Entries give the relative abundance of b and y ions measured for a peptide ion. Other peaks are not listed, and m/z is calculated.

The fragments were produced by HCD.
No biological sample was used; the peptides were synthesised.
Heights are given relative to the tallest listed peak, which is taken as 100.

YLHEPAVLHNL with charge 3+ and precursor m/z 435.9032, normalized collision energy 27
<peaks>
132.102 ... 38 y1
246.145 ... 12 y2
248.648 ... 3 y4++
272.132 ... 10 b4++
277.155 ... 4 b2
298.182 ... 14 y5++
320.658 ... 49 b5++
356.177 ... 20 b6++
382.227 ... 15 y7++
383.204 ... 65 y3
405.711 ... 1 b7++
414.214 ... 39 b3
496.288 ... 100 y4
515.277 ... 22 y9++
530.782 ... 9 b9++
543.256 ... 66 b4
571.819 ... 21 y10++
587.804 ... 8 b10++
595.356 ... 71 y5
640.309 ... 19 b5
666.393 ... 16 y6
711.346 ... 94 b6
763.446 ... 21 y7
810.414 ... 9 b7
892.489 ... 6 y8
923.499 ... 10 b8
</peaks>

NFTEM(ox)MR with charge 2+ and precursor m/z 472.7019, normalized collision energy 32
<peaks>
175.119 ... 28 y1
262.119 ... 13 b2
306.159 ... 10 y2
342.146 ... 1 y5++
363.166 ... 2 b3
453.195 ... 20 y3
582.237 ... 48 y4
683.285 ... 100 y5
830.354 ... 5 y6
</peaks>

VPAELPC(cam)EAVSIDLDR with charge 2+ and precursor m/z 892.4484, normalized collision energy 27
<peaks>
175.119 ... 9 y1
197.128 ... 6 b2
268.166 ... 4 b3
397.208 ... 28 b4
403.230 ... 7 y3
510.292 ... 36 b5
518.257 ... 5 y4
631.341 ... 2 y5
637.806 ... 18 y11++
694.348 ... 6 y12++
718.373 ... 11 y6
817.441 ... 5 y7
842.914 ... 20 y15++
888.479 ... 6 y8
896.418 ... 1 b8
967.455 ... 3 b9
1017.521 ... 16 y9
1066.524 ... 1 b10
1177.552 ... 5 y10
1274.604 ... 100 y11
1387.689 ... 9 y12
1516.731 ... 4 y13
1587.768 ... 7 y14
</peaks>